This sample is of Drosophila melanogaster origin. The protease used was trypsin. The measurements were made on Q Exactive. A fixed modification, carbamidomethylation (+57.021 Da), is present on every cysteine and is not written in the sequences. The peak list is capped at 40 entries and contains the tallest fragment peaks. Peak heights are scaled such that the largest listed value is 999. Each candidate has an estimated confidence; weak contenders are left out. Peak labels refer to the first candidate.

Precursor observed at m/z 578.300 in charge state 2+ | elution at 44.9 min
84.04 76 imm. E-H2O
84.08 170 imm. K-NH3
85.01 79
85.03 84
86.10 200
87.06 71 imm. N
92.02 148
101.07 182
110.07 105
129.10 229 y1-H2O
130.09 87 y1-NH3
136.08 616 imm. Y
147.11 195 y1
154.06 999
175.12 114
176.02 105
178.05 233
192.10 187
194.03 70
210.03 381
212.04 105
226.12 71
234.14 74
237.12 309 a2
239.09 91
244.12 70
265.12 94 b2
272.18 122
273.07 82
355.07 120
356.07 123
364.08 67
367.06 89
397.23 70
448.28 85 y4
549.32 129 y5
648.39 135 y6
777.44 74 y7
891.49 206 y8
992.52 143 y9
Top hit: YTNEVTTTVK, high, 99%
Modifications: none; Chemical formula: C50H82N12O19; Matched intensity: 40%; Precursor neutral mass: 1154.585 Da; Order not shown by the fragments: T7-V9